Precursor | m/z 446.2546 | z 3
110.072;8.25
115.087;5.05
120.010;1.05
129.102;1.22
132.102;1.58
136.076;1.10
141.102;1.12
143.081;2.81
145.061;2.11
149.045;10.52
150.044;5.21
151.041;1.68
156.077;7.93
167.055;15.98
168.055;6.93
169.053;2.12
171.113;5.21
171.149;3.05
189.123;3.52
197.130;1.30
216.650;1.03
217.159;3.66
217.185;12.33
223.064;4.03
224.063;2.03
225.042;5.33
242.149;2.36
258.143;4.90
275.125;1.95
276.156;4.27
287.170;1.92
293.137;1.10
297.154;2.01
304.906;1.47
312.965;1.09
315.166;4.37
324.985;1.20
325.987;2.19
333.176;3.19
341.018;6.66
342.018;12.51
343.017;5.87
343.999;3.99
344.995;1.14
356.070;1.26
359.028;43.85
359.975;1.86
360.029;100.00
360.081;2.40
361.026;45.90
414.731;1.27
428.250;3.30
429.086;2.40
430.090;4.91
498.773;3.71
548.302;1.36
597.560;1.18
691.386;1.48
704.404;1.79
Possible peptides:
- AAVVPAHSVLVHH (0.90)
Monoisotopic mass: 1335.7412 Da
Bonds covered: 7 of 12
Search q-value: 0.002
Organism: Hermetia illucens
Precursor neutral mass: 1335.742 Da
Order not shown by the fragments: P5-A6, S8-V11
Fragment matches:
110.072,imm(H)
156.077,y1+
115.087,a2+
498.773,y9++
143.081,b2+
242.149,b3+
275.125,y2-H2O+
691.386,y6+
548.302,y10++
414.731,y7++
293.137,y2+

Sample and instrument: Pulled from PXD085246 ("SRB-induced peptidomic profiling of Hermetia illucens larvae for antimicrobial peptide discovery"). Species sampled: Hermetia illucens. Whole larvae collected 24 h after injection were ground in liquid nitrogen and lysed in 8 M urea with protease inhibitor, sonicated and centrifuged; peptides were collected by ultrafiltration and analysed by EASY-nLC 1200 nanoLC-MS/MS on a Q Exactive HF-X. Experimental condition: material: whole larvae; time: fifth-instar larvae, 24 h after challenge; treatment: untreated control; extract: 8 M urea lysate, ultrafiltration filtrate (peptides). Measurement was carried out with no protease digestion. Data were collected with HCD fragmentation on Q Exactive HF-X.